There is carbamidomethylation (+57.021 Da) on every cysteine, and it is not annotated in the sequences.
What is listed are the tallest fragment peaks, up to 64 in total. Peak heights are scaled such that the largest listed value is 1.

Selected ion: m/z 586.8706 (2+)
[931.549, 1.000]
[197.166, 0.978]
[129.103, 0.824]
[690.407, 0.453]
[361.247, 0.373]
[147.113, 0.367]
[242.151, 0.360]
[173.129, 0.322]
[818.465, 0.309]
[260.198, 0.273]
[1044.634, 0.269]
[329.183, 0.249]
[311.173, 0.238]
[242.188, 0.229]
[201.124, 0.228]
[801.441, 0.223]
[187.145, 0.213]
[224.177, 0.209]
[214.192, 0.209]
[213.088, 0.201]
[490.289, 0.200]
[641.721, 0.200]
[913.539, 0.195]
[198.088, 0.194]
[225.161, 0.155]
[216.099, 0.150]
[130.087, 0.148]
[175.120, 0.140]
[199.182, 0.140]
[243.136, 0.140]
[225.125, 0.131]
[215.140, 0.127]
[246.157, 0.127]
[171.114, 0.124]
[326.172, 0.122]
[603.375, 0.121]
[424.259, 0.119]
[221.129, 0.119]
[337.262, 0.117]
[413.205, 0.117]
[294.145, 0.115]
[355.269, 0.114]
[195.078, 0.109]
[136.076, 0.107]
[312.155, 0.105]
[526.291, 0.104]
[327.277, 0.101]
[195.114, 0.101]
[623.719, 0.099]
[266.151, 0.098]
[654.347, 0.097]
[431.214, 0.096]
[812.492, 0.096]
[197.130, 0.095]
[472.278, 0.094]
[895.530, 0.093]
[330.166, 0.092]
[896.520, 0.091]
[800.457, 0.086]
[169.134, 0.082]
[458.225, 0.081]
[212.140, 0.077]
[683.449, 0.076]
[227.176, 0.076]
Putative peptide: KILQSLETLK 99%
Chemical formula: C53H97N13O16
Theoretical neutral mass: 1171.7176 Da
Explained intensity: 75%
Cleavages seen: 9 of 9
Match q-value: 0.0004
Species: Mytilus galloprovincialis
Precursor neutral mass: 1171.727 Da
Order not shown by the fragments: none
Fragment annotation:
147.113 → y1+
260.198 → y2+
361.247 → y3+
490.289 → y4+
603.375 → y5+
690.407 → y6+
818.465 → y7+
931.549 → y8+
1044.634 → y9+
242.188 → b2+
355.269 → b3+
683.449 → b6+
812.492 → b7+
913.539 → b8+
129.103 → y1-H2O+
130.087 → y1-NH3+
472.278 → y4-H2O+
800.457 → y7-H2O+
801.441 → y7-NH3+
224.177 → b2-H2O+
225.161 → b2-NH3+
337.262 → b3-H2O+
895.530 → b8-H2O+
896.520 → b8-NH3+
214.192 → a2+
327.277 → a3+
173.129 → int SL-CO
187.145 → int TL-CO
197.130 → int TL-H2O
198.088 → int QS-H2O
199.182 → int IL-CO
201.124 → int SL
215.140 → int TL
216.099 → int QS
225.125 → int LE-H2O
227.176 → int IL
242.151 → int LQ
243.136 → int LE
311.173 → int LQS-H2O
312.155 → int SLE-H2O
329.183 → int LQS
330.166 → int SLE
431.214 → int SLET
458.225 → int QSLE

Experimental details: Organism: Mytilus galloprovincialis. Digestive gland homogenised in RIPA buffer; 100 µg protein digested by FASP with trypsin, STAGE-tip cleanup; nano RSLC separation, positive ESI on Orbitrap Velos Pro, data-dependent top-10 CID, label-free. Sample details: material: digestive gland. Proteolysis: trypsin. MS used: LTQ Orbitrap Velos.